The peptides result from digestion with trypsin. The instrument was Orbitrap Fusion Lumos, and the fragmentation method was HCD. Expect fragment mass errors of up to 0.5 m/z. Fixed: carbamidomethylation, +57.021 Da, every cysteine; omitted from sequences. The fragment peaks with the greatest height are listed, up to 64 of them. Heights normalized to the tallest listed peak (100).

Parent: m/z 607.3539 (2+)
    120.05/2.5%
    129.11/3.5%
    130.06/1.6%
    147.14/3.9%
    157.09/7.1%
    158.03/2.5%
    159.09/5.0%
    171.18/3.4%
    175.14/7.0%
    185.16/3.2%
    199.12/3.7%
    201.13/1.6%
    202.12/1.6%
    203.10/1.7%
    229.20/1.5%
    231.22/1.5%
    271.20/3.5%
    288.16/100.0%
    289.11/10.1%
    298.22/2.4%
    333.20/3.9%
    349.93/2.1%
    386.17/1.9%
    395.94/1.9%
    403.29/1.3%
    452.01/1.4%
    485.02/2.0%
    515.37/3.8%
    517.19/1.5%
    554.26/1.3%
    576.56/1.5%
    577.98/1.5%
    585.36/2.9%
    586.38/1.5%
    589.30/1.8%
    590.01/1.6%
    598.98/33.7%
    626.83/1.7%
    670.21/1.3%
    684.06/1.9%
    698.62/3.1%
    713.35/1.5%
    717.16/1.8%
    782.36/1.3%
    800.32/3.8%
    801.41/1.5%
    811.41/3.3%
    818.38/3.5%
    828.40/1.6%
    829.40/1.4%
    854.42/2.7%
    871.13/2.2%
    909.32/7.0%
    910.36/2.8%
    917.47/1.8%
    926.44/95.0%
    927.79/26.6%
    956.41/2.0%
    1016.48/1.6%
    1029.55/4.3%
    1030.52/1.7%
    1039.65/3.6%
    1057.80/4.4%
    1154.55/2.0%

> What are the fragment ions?
175.14	y1
288.16	y2
956.41	y8
698.62	b6
811.41	b7
926.44	b8
157.09	y1-H2O
271.20	y2-NH3
129.11	a1

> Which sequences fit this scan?
* RTVQNVLDLR (99%)